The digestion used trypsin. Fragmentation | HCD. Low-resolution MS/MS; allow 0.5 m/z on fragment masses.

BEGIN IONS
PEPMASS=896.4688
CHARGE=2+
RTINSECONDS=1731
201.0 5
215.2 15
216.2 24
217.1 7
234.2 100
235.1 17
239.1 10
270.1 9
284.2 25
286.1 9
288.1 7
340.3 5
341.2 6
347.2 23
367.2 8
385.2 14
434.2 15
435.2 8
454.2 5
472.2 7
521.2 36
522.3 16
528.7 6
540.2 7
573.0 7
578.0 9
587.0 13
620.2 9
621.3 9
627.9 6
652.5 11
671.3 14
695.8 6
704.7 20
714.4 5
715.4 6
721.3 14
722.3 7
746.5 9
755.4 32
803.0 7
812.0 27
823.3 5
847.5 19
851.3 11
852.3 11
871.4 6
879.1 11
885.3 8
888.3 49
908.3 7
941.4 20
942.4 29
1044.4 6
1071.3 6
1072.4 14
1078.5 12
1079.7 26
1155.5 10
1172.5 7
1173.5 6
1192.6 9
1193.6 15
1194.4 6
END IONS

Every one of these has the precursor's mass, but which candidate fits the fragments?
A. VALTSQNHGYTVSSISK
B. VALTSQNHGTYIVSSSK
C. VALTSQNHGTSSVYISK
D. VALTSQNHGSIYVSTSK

Choose A, VALTSQNHGYTVSSISK. Match counts for b and y ions: 21 for A, 16 for B, 14 for C and 14 for D.

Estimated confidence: high
Fragment ions: 234.2 = y2; 888.3 = precursor-NH3²⁺; 521.2 = y5; 284.2 = b3; 216.2 = y2-H2O; 347.2 = y3; 941.4 = y9; 522.3 = y5 iso1; 434.2 = y4; 385.2 = b4; 721.3 = y7; 1078.5 = y10; 851.3 = b8; 1155.5 = b11-NH3; 620.2 = y6; 1192.6 = y11; 367.2 = b4-H2O; 908.3 = b9; 722.3 = y7 iso1; 1172.5 = b11; 472.2 = b5; 1173.5 = b11 iso1; 714.4 = b7; 454.2 = b5-H2O